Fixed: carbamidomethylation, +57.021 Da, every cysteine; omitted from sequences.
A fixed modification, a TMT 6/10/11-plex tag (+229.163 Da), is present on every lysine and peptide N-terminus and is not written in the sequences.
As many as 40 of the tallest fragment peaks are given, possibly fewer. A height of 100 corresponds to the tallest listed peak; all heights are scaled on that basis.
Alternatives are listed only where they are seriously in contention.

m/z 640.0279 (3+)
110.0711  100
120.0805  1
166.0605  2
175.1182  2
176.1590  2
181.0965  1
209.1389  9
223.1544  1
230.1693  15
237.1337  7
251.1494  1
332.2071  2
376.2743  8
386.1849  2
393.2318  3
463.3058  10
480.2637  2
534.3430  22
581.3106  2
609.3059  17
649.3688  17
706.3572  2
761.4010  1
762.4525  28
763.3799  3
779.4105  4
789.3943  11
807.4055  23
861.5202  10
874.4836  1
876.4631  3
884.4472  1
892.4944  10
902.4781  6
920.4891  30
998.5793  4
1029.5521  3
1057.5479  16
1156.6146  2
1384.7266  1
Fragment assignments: {"376.2743": "y1 +K", "463.3058": "y2 +S", "534.3430": "y3 +A", "649.3688": "y4 +D", "762.4525": "y5 +L", "861.5202": "y6 +V", "998.5793": "y7 +H", "393.2318": "b1 +Y", "480.2637": "b2 +S", "609.3059": "b3 +E", "706.3572": "b4 +P", "807.4055": "b5 +T", "920.4891": "b6 +I", "1057.5479": "b7 +H", "1156.6146": "b8 +V", "1384.7266": "b10 +LD", "223.1544": "y2-H2O^2", "789.3943": "b5-H2O", "902.4781": "b6-H2O", "581.3106": "a3", "779.4105": "a5", "892.4944": "a6", "1029.5521": "a7", "209.1389": "HV-CO internal", "237.1337": "HV internal", "251.1494": "IH internal", "110.0711": "imm(H)", "230.1693": "intact tag"}
Peptide: YSEPTIHVLDASK
Certainty: 0.99
Other contenders: nothing close
Chemical formula: C81[13C]8H142N18[15N]2O26; Theoretical neutral mass: 1917.0613 Da; Mass error: +0.3 ppm; Share of listed intensity explained: 94%; Bonds covered: 12 of 12; Protein's organism: Nematostella vectensis; Neutral mass: 1917.062 Da; Order not fixed by the main ion series: none

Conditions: The sample derives from Nematostella vectensis. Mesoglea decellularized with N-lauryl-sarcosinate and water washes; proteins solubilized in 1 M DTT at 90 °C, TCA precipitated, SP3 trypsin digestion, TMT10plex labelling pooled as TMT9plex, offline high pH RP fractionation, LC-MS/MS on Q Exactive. Recorded for this sample: material: decellularized mesoglea (extracellular matrix). Digestion protease: trypsin. The data come from Q Exactive.